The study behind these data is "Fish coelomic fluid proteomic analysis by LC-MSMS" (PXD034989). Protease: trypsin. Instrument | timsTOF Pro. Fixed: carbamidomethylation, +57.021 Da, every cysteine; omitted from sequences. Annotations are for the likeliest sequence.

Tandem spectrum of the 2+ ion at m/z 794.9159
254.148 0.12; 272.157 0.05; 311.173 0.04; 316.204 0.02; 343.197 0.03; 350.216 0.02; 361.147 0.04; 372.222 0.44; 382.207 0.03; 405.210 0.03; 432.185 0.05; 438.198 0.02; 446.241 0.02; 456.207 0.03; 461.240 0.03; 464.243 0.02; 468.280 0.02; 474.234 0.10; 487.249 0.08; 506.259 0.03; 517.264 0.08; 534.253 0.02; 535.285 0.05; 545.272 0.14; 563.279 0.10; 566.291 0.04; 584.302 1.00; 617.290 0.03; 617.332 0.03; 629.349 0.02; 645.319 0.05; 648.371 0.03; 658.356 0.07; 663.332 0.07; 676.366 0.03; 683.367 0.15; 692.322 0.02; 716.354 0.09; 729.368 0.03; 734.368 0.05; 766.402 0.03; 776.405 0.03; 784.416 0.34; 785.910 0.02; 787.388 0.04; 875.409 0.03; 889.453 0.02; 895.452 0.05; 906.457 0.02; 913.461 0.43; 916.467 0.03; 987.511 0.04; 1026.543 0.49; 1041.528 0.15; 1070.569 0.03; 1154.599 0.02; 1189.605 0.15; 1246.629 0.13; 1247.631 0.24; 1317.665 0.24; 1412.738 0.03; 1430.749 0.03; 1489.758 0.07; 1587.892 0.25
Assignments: 372.222 -> y3; 487.249 -> y4; 584.302 -> y5; 683.367 -> y6; 784.416 -> y7; 913.461 -> y8; 1026.543 -> y9; 1189.605 -> y10; 1246.629 -> y11; 1317.665 -> y12; 1430.749 -> y13; 272.157 -> b3; 343.197 -> b4; 563.279 -> b6; 676.366 -> b7; 906.457 -> b9; 566.291 -> y5-H2O; 766.402 -> y7-H2O; 895.452 -> y8-H2O; 1412.738 -> y13-H2O; 254.148 -> b3-H2O; 382.207 -> b5-H2O; 545.272 -> b6-H2O; 658.356 -> b7-H2O; 787.388 -> b8-H2O; 987.511 -> b10-H2O; 535.285 -> a6; 648.371 -> a7; 785.910 -> p-H2O^2; 405.210 -> internal IAGY; 438.198 -> internal PDPQ
Best candidate: ASIAGYLETVPDPQK
Match confidence: firm, 99%
Not ruled out: none
Formula: C71H113N17O24
Precursor mass error: +1.8 ppm
Explained intensity: 71%
Cleavages seen: 11 of 14
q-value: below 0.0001
Order taken from the database: A1-S2, P13-K15